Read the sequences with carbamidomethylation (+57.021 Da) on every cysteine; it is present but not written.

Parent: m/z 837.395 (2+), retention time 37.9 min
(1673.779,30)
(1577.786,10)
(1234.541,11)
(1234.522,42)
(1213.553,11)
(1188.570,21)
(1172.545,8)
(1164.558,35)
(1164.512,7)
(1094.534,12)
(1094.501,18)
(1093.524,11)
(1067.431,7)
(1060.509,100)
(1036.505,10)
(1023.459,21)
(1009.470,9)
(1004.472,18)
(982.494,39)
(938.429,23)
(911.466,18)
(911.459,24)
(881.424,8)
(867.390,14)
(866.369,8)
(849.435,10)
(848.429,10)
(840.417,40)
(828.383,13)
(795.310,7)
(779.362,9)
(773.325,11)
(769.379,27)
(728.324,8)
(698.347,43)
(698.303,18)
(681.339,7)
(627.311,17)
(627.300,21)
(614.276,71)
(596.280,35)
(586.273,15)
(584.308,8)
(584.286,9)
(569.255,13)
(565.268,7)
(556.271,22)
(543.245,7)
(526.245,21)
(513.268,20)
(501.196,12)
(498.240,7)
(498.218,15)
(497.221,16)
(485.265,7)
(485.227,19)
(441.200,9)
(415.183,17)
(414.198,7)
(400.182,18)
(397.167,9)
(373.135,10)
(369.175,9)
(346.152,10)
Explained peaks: y7 848.429 | y9 +PD 1060.509 | y10 +Q 1188.570 | b4 415.183 | b6 +AQ 614.276 | y10-NH3^2+ 586.273 | precursor-H2O^2+ 828.383 | precursor 1673.779 | int DADA 373.135 | y7 isotope 849.435
Leading candidate: LDADAQPDPAFEAWK
Chance of being right: 0.90
Mods: none; Theoretical neutral mass: 1672.7733 Da; Share of listed intensity explained: 26%; Bonds covered: 4 of 14; Residues the ladder does not order: L1-D4, P7-D8, P9-K15

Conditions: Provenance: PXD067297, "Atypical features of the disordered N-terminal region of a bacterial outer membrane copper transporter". Organism(s): Caulobacter vibrioides NA1000. Protease used: trypsin. The mass spectrometer was timsTOF Pro.